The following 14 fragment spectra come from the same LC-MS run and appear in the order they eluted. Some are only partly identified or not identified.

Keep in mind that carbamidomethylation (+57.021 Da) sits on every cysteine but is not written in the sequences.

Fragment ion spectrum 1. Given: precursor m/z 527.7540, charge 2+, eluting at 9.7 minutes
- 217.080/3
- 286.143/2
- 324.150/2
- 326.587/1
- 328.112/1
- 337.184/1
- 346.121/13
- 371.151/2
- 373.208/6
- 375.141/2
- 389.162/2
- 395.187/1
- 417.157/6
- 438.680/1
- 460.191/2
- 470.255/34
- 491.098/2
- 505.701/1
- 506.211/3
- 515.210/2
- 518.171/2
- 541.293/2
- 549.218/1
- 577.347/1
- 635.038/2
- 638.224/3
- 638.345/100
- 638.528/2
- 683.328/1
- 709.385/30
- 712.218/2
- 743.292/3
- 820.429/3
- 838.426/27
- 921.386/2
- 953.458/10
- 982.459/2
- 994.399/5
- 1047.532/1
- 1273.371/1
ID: TDEAPAPPEK
Confidence: 99%
What each peak is: b2 (217.080); int. PPE (324.150); b3-H2O (328.112); int. APAP (337.184); b3 (346.121); y3 (373.208); a4 (389.162); int. APPE (395.187); b4 (417.157); y4 (470.255); y5 (541.293); y6 (638.345); y7 (709.385); y8 (838.426); y9 (953.458)

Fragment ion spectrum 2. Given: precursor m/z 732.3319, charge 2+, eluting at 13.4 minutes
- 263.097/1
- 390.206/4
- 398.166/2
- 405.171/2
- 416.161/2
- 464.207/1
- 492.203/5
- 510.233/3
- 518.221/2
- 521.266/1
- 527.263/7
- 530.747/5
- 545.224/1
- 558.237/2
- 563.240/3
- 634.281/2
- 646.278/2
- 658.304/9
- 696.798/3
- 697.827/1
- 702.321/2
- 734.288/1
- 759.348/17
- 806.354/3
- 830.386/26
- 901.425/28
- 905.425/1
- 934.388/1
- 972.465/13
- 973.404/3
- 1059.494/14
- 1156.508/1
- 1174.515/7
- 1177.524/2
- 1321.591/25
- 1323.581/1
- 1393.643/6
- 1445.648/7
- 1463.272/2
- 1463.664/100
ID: AAFDSAAATMHSQR
Confidence: 99%
What each peak is: y3 (390.206); b4 (405.171); a5 (464.207); b5 (492.203); y4-NH3 (510.233); y4 (527.263); b6-H2O (545.224); b6 (563.240); b7 (634.281); y5 (658.304); y6 (759.348); b9 (806.354); y7 (830.386); y8 (901.425); y9 (972.465); y10 (1059.494); y11-H2O (1156.508); y11 (1174.515); y12 (1321.591); p (1463.664)

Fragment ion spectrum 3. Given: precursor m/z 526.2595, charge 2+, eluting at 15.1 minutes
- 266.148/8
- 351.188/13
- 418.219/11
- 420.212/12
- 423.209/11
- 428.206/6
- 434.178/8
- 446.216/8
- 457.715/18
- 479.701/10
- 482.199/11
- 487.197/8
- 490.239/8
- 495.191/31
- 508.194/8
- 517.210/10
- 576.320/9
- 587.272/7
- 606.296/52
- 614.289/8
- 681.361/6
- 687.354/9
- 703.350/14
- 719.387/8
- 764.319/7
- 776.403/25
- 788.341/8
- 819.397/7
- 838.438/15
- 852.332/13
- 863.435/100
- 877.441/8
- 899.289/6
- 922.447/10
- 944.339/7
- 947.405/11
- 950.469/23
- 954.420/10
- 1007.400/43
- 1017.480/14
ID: TSSGLWSSAR
Confidence: 99%
What each peak is: y6-H2O++ (351.188); y4 (420.212); y8-H2O++ (423.209); b5-H2O (428.206); b5 (446.216); y5 (606.296); b6-H2O (614.289); y6 (719.387); y7 (776.403); y8 (863.435); y9 (950.469)

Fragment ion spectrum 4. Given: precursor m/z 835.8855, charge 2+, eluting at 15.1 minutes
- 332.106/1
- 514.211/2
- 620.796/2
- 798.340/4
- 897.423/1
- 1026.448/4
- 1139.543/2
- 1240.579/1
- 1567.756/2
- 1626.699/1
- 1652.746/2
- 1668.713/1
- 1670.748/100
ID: DTDVTIEVHNGEGER
Confidence: 90%
What each peak is: b3 (332.106); b5-H2O (514.211); y11++ (620.796); y7 (798.340); y8 (897.423); y9 (1026.448); y10 (1139.543); y11 (1240.579); p (1670.748)

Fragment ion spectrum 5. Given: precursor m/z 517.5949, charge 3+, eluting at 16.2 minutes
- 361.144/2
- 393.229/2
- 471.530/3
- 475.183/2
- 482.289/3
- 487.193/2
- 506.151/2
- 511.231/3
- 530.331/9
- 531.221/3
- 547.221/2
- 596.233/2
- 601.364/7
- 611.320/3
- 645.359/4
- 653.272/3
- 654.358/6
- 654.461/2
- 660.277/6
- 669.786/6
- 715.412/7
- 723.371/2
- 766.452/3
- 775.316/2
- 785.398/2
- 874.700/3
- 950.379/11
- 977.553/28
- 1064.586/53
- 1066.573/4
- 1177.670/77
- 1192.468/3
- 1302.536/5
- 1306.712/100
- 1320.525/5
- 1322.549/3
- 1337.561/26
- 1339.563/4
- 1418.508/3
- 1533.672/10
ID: DEELSPNQRPPLR
Confidence: 50%
What each peak is: y10+++ (393.229); y11-NH3++ (645.359); b6-H2O (653.272); y8 (977.553); y9 (1064.586); y10 (1177.670); y11 (1306.712)

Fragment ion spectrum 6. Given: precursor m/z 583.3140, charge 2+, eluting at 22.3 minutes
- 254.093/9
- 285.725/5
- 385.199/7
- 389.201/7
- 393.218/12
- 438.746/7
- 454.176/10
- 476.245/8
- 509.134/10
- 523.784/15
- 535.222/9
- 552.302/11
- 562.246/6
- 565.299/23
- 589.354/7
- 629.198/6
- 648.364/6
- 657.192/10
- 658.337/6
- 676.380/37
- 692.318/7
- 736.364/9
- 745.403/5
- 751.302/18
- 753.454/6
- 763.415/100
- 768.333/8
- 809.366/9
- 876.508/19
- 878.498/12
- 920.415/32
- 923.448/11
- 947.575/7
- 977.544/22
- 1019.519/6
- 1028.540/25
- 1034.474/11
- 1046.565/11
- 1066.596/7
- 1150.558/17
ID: TSTISSVLETK
Confidence: 99%
What each peak is: b4-H2O (385.199); int. STIS (389.201); y8++ (438.746); y10-H2O++ (523.784); y5 (589.354); b7-H2O (658.337); y6 (676.380); y7-H2O (745.403); y7 (763.415); y8 (876.508); y9 (977.544); b10 (1019.519); y10-H2O (1046.565)

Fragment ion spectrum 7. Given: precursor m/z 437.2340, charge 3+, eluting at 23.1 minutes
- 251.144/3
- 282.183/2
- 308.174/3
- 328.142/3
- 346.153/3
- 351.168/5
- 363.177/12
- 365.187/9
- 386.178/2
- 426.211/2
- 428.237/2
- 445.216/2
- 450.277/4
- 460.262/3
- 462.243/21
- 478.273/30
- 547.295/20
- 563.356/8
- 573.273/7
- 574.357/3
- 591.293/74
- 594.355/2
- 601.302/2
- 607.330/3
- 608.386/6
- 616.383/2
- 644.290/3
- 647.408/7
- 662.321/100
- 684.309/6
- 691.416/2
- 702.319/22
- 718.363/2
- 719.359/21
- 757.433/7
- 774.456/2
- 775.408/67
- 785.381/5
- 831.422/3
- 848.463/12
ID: IHGLGLQEVGMR
Confidence: 99%
What each peak is: b3 (308.174); y3-NH3 (346.153); y6-H2O++ (351.168); y3 (363.177); y4-NH3 (445.216); b5-H2O (460.262); y4 (462.243); b5 (478.273); y5-H2O (573.273); y5 (591.293); y6-NH3 (702.319); y6 (719.359); b8-NH3 (831.422); b8 (848.463)

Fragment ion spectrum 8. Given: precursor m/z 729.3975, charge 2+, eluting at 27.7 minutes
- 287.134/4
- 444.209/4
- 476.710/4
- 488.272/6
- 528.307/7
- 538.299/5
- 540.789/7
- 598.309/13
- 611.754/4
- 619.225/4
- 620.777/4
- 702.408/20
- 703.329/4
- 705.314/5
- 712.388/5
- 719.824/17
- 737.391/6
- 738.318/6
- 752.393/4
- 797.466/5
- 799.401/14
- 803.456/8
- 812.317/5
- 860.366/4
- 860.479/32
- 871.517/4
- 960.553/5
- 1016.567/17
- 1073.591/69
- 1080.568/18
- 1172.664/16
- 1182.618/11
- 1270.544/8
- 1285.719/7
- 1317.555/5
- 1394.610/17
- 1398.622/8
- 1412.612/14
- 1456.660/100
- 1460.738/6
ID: GDLVGGVGTTLGGVQK
Confidence: 90%
What each peak is: y5 (488.272); b7 (598.309); y7 (702.408); y8 (803.456); y9 (860.479); y11 (1016.567); y12 (1073.591); y13 (1172.664); y14 (1285.719)

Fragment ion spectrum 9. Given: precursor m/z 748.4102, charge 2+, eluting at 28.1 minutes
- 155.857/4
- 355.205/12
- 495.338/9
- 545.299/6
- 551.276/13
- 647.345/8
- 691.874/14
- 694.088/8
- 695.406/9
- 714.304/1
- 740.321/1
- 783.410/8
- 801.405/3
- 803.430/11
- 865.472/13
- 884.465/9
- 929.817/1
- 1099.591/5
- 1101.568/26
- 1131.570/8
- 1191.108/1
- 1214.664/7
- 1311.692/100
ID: IAPIAGATGFIEAHK
Confidence: 90%
What each peak is: y3 (355.205); y13-H2O++ (647.345); y14++ (691.874); b8 (695.406); y7-H2O (783.410); y8-H2O (884.465); y11 (1101.568); y12 (1214.664); y13 (1311.692)

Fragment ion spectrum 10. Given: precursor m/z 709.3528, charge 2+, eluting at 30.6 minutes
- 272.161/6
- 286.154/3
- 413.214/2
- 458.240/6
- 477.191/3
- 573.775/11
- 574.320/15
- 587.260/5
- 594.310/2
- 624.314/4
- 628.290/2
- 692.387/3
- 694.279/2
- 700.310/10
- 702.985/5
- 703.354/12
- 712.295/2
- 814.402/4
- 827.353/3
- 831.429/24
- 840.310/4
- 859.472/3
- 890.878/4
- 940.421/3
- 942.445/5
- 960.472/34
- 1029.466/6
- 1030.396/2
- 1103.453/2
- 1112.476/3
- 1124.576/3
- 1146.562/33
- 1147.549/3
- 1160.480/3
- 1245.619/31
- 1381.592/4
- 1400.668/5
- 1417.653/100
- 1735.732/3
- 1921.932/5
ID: TAVWEQEGWIAK
Confidence: 90%
What each peak is: b3 (272.161); b4 (458.240); y9++ (573.775); y5 (574.320); y7-NH3 (814.402); b7-NH3 (827.353); y7 (831.429); y8-H2O (942.445); y8 (960.472); y9 (1146.562); y10 (1245.619)

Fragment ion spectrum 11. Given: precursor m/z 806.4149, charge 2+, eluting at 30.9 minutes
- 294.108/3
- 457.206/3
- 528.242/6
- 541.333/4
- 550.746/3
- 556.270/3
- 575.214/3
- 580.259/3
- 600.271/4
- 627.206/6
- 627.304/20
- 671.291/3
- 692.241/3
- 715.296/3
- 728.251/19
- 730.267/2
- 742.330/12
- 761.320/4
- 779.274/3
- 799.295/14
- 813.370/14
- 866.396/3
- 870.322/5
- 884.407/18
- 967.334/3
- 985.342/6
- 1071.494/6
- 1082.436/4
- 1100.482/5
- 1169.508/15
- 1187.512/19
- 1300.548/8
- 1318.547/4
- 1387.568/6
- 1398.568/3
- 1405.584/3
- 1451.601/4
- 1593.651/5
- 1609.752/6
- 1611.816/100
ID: APGEELEM(ox)VVPISKP
Confidence: 55%
What each peak is: y5 (541.333); b10 (1071.494)

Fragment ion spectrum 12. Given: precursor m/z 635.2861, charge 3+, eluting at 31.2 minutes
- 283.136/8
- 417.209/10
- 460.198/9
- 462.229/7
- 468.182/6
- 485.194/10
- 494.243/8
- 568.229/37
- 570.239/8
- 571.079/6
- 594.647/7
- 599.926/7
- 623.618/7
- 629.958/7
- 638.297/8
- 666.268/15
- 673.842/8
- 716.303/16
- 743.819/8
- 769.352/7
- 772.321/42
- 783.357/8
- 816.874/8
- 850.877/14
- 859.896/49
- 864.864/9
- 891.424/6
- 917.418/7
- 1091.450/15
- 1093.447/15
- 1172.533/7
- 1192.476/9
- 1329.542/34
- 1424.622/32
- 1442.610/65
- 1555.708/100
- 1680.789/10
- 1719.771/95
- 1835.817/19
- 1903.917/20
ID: ANYIIHTGDFGFYDDR
Confidence: 99%
What each peak is: y7++ (460.198); b4 (462.229); y4 (568.229); y13-H2O++ (769.352); y6 (772.321); y14-H2O++ (850.877); y14++ (859.896); y9 (1091.450); b11-NH3 (1172.533); y10 (1192.476); y11 (1329.542); y12-H2O (1424.622); y12 (1442.610); y13 (1555.708)

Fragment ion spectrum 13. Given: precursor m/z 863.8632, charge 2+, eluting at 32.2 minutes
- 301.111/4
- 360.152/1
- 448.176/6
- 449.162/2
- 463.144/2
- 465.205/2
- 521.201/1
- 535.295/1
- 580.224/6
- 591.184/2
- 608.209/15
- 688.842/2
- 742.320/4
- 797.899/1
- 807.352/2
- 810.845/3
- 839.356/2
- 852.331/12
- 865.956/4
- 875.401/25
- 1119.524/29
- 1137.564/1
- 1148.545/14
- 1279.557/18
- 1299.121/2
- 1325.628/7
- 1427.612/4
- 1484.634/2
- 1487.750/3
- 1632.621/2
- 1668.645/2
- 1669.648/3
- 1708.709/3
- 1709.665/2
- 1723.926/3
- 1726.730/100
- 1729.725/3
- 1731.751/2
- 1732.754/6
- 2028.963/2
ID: DQGFCPFPDTCNLR
Confidence: 90%
What each peak is: b3 (301.111); int. FPD (360.152); b4 (448.176); b5-NH3 (591.184); b5 (608.209); y12++ (742.320); b7 (852.331); y7 (875.401); y9 (1119.524); y10 (1279.557); p (1726.730)

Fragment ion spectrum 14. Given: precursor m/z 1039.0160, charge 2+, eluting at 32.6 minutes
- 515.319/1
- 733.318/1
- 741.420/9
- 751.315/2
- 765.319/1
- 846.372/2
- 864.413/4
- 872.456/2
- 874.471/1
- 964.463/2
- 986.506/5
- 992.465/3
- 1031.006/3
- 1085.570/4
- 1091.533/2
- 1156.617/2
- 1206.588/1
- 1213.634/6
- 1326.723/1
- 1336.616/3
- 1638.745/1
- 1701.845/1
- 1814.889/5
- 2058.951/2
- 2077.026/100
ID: YVNEGSTLGAVNMPEVQLR
Confidence: 90%
What each peak is: b7-H2O (733.318); y6 (741.420); b7 (751.315); b8 (864.413); y7 (872.456); y8 (986.506); b10 (992.465); y9 (1085.570); b11 (1091.533); y10 (1156.617); y11 (1213.634); y12 (1326.723); b13 (1336.616); y17 (1814.889); p (2077.026)

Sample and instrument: The sample derives from Periconia digitata. Sample conditions: strain: Y3 (CNCM I-4278); material: mycelium. Digestion protease: trypsin. Measured on timsTOF Pro.